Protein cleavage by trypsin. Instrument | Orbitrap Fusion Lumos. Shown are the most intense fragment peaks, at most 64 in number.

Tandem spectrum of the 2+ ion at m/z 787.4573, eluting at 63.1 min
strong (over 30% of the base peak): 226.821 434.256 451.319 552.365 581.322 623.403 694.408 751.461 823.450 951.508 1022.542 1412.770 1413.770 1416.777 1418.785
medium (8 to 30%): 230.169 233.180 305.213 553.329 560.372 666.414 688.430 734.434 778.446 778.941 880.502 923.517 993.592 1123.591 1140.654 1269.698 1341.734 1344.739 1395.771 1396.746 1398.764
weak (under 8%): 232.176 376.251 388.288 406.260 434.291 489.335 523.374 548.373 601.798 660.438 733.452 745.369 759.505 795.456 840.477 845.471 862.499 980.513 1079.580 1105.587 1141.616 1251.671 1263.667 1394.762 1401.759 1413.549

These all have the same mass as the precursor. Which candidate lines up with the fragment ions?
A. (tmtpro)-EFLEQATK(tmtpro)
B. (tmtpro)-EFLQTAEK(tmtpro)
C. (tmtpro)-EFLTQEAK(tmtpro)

A - (tmtpro)-EFLEQATK(tmtpro). Matched b and y ion counts: 14 for A, 9 for B and 10 for C.

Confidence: almost certain
Explained peaks: 434.256 (b1), 823.450 (b4), 451.319 (y1), 694.408 (b3), 951.508 (b5), 623.403 (y3), 552.365 (y2), 581.322 (b2), 1022.542 (b6), 751.461 (y4), 1140.654 (y7), 880.502 (y5), 1123.591 (b7), 305.213 (whole tag), 993.592 (y6), 734.434 (y4-NH3), 778.941 (p-NH3 2+), 666.414 (a3), 778.446 (p-H2O 2+), 553.329 (a2), 923.517 (a5), 406.260 (a1), 862.499 (y5-H2O), 795.456 (a4), 434.291 (y1-NH3), 1105.587 (b7-H2O), 733.452 (y4-H2O)